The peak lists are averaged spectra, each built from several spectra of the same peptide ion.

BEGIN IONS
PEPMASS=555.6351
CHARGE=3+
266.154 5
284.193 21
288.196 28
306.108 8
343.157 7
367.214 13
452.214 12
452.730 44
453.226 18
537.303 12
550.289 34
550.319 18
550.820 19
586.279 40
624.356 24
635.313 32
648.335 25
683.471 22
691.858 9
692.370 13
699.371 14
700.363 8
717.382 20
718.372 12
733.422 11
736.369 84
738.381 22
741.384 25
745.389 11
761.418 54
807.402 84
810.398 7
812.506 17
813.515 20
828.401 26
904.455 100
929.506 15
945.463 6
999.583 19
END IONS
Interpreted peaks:
266.15 HK internal
288.20 y(2)
452.21 b(4)
452.73 y(7)^2
453.23 y(7)^2 M+1
550.29 y(4)
648.34 b(6)
733.42 a(7)
736.37 y(5)
761.42 b(7)
807.40 y(6)
904.46 y(7)
929.51 b(9)
Call: ADHKPVLPAWFDLR
Confidence: 0.99
Other candidates: none close
Modified residues: none
Chemical formula: C79H117N21O19
Calculated mass: 1663.8835 Da
Cleavages seen: 7 of 13
Order not fixed by the main ion series: A1-K4, P5-V6, F11-D12, L13-R14

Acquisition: Taxonomy: Zea mays. Precursor fragmentation: CID.